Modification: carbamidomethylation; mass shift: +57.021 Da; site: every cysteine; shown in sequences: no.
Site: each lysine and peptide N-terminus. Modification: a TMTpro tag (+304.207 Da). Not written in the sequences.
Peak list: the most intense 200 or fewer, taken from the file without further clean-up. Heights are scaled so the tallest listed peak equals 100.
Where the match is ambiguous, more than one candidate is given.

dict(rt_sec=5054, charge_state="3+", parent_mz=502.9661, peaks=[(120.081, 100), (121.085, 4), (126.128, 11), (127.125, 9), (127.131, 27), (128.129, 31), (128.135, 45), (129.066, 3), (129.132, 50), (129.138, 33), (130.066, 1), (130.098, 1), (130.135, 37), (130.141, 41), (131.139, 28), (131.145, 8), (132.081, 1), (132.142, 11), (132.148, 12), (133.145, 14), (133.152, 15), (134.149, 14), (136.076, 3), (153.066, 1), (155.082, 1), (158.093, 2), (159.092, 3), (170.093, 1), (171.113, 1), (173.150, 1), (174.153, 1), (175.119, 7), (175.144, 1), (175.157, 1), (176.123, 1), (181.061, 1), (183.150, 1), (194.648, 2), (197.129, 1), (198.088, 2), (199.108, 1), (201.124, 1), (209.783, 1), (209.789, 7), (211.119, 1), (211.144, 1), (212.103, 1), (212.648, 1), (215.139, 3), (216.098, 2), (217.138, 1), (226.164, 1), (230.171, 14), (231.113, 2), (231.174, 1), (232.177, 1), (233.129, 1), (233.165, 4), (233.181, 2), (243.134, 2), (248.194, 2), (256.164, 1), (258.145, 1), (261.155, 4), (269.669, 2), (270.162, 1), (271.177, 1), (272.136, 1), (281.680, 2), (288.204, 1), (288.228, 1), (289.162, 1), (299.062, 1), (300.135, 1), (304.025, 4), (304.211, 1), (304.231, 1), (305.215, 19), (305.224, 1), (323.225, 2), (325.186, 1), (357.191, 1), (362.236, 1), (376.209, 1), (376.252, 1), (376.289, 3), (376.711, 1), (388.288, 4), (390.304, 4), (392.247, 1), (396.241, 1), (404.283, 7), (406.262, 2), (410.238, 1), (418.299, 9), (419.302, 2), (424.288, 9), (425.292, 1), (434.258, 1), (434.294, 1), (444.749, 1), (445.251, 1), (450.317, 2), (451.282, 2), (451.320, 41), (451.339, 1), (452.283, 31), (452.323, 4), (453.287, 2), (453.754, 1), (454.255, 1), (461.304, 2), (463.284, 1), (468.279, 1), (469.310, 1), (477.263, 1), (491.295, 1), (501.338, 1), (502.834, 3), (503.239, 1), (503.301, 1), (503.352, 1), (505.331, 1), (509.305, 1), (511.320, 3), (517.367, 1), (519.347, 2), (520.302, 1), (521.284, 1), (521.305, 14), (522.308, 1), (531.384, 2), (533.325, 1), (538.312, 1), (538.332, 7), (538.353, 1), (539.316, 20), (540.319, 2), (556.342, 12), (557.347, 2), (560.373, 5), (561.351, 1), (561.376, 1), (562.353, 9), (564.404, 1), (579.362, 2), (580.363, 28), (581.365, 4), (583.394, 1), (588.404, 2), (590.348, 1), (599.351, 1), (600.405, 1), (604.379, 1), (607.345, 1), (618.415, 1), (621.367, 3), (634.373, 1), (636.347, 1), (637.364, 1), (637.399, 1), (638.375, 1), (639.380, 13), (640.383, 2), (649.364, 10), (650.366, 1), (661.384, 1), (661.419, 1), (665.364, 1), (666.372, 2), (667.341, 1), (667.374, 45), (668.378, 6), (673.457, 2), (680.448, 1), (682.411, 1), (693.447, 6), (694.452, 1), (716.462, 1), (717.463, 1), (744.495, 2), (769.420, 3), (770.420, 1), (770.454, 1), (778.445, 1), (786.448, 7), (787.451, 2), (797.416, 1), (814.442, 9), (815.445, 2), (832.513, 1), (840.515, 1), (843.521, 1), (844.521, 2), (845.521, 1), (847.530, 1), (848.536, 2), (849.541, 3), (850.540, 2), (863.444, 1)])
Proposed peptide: FSQFLEK
Confidence: high, 99%
Mods: only the fixed ones
Error: +1.7 ppm
Share of listed intensity explained: 76%
Backbone bonds with an ion: 6 of 6
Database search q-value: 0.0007
Protein's organism: Rattus norvegicus
Order not shown by the fragments: none
Labelled peaks: {"120.08": "Imm-F", "129.13": "tag reporter", "128.14": "tag reporter", "667.37": "b3+", "451.32": "y1+", "130.14": "tag reporter", "130.14": "tag reporter", "129.14": "tag reporter", "452.28": "b1+", "128.13": "tag reporter", "131.14": "tag reporter", "580.36": "y2+", "127.13": "tag reporter", "539.32": "b2+", "305.22": "cleaved tag", "133.15": "tag reporter", "133.15": "tag reporter", "521.31": "b2-H2O+", "134.15": "tag reporter", "639.38": "a3+", "132.15": "tag reporter", "132.14": "tag reporter", "126.13": "tag reporter", "649.36": "b3-H2O+", "814.44": "b4+", "424.29": "a1+", "127.13": "tag reporter", "562.35": "y2-H2O+", "131.15": "tag reporter", "786.45": "a4+", "668.38": "b3+ iso1", "693.45": "y3+", "452.32": "y1+ iso1", "581.37": "y2+ iso1", "121.09": "Imm-F iso1", "511.32": "a2+", "215.14": "internal-LE-CO", "540.32": "b2+ iso1", "453.29": "b1+ iso1", "198.09": "internal-SQ-H2O", "787.45": "a4+ iso1", "216.10": "internal-SQ", "640.38": "a3+ iso1", "815.45": "b4+ iso1", "281.68": "y2-H2O++", "243.13": "internal-LE", "650.37": "b3-H2O+ iso1", "694.45": "y3+ iso1", "522.31": "b2-H2O+ iso1", "797.42": "b4-NH3+", "226.16": "y1++", "840.52": "y4+", "434.29": "y1-NH3+", "425.29": "a1+ iso1"}

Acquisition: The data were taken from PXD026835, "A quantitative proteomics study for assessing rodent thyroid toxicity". Taxon: Rattus norvegicus. Experimental condition: strain: Wistar (RjHan:WI), male; material: liver; fraction: 1. The protein sample was treated with trypsin for digestion. The fragmentation method was HCD, and the measurements were made on Q Exactive HF.